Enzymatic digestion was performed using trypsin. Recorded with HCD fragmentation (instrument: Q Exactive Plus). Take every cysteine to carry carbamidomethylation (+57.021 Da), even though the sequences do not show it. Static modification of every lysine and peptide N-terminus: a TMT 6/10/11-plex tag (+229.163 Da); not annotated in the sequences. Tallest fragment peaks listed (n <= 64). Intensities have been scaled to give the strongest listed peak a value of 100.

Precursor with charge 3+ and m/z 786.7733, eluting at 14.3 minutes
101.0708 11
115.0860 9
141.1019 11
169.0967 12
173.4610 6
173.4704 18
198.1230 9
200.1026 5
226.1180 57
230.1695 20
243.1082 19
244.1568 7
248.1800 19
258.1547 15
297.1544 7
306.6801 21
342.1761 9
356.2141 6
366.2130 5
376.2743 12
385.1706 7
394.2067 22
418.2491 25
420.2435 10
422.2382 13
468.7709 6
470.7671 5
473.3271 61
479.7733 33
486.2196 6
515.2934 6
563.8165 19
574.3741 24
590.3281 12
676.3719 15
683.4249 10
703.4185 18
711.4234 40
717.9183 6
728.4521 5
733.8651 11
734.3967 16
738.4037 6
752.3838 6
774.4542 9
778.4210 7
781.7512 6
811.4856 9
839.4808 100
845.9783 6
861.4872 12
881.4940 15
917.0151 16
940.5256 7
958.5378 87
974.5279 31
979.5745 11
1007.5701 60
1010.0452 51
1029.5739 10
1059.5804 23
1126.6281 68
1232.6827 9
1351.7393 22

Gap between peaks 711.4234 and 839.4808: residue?
The difference is 128.0574, which corresponds to glutamine (Q), residue mass 128.0586.

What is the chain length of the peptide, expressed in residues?
It has 19 residues.

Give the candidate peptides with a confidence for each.
STPPVQPAPQPAPSAETPK
Est. probability: 99%
Other contenders: none

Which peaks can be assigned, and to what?
- imm Q, 101.0708
- int(PA-28), 141.1019
- int(PA), 169.0967
- int(QP-28), 198.1230
- int(QP), 226.1180
- cleaved tag, 230.1695
- int(QPA), 297.1544
- y1, 376.2743
- int(PSAE), 385.1706
- int(QPAP), 394.2067
- b2, 418.2491
- y6-18^2, 422.2382
- y7-18^2, 470.7671
- y2, 473.3271
- y7^2, 479.7733
- int(PSAET), 486.2196
- y9^2, 563.8165
- y3, 574.3741
- int(PPVQPA), 590.3281
- y11^2, 676.3719
- a5, 683.4249
- y4, 703.4185
- b5, 711.4234
- y5, 774.4542
- a6, 811.4856
- b6, 839.4808
- y6, 861.4872
- y7-18, 940.5256
- y7, 958.5378
- a8, 979.5745
- b8, 1007.5701
- y8, 1029.5739
- y9, 1126.6281
- b10, 1232.6827
- y11, 1351.7393